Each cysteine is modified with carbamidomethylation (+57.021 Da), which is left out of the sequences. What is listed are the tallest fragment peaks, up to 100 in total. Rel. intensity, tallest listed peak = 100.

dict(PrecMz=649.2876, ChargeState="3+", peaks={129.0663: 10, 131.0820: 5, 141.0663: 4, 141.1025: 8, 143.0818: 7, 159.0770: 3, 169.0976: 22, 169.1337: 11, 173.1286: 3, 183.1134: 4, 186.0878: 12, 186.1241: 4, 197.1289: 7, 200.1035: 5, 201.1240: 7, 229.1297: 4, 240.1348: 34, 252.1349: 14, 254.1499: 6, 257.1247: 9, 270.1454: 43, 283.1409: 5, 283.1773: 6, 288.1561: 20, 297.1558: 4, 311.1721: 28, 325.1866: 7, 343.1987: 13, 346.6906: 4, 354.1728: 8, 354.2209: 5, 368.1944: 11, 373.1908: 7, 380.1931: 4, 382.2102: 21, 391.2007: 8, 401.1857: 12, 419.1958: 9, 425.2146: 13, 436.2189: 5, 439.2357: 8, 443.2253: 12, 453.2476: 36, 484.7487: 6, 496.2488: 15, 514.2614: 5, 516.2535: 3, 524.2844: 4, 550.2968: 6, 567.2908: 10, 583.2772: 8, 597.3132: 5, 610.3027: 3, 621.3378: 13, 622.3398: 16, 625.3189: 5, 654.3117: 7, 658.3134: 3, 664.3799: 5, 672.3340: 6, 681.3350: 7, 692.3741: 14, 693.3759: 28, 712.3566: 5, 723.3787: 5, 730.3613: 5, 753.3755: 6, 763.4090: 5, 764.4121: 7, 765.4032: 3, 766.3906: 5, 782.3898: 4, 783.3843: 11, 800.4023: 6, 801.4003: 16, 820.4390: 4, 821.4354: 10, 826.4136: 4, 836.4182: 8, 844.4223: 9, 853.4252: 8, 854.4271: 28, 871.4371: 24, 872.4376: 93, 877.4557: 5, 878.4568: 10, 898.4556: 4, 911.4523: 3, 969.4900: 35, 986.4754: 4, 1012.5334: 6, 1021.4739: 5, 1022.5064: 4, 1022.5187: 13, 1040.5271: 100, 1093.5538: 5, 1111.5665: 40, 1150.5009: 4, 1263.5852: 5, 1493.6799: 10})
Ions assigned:
mz,ion
1493.6799,y12
1021.4739,y8
131.0820,a2
1263.5852,y10
141.0663,b2-H2O
1150.5009,y9
159.0770,b2
Match: SAMYTELETHYEESQK [0.90]
Mods: none
Share of listed intensity explained: 3%
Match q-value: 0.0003
Species: Trichoplusia ni
Measured neutral mass: 1944.841 Da
Residues whose order the peaks leave open: S1-A2, M3-Y4, T5-E6, T9-K16

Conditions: The study's record names Spodoptera frugiperda and Trichoplusia ni. Experimental condition: strain: High Five; material: cells; extract: tryptic peptides, high pH reversed-phase prefractionated; method: MaxQuant Andromeda peak list, HCD FTMS. Protein cleavage by trypsin. Charge deconvolution was applied to those fragments whose charge was readable.